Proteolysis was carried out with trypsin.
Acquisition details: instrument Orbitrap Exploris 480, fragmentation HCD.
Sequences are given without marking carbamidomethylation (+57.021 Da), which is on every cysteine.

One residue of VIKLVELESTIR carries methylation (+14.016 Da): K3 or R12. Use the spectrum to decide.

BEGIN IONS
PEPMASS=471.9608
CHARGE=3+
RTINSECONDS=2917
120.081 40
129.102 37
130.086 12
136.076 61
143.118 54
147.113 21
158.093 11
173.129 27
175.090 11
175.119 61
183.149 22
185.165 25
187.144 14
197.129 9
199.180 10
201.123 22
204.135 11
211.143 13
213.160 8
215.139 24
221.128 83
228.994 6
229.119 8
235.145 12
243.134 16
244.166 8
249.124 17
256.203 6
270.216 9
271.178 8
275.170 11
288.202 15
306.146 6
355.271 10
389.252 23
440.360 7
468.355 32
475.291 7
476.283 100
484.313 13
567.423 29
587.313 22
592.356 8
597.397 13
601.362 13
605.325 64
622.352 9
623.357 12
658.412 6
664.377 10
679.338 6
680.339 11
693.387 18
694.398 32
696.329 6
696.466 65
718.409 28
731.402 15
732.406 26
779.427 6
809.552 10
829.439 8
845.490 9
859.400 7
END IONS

With the modification on K3 there is a fit to y4 at 476.283, y5 at 605.325 and b6 at 696.466; with it on R12 there is not. K3 bears the modification, and the peptide is VIK[Methyl]LVELESTIR.

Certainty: very likely, 90%
Annotated peaks: 476.283 = y4, 696.466 = b6, 605.325 = y5, 175.119 = y1, 468.355 = b4, 567.423 = b5, 718.409 = y6, 185.165 = a2, 215.139 = int. TI, 389.252 = y3, 587.313 = y5-H2O, 201.123 = int. VE-CO, 243.134 = int. EL, 288.202 = y2, 187.144 = int. TI-CO, 484.313 = int. K[Methyl]LVE, 601.362 = y10++, 158.093 = y1-NH3, 809.552 = b7, 355.271 = b3, 197.129 = int. TI-H2O, 213.160 = b2, 592.356 = y10-H2O++, 271.178 = y2-NH3, 229.119 = int. VE, 829.439 = y7-H2O, 440.360 = a4, 256.203 = int. IK[Methyl]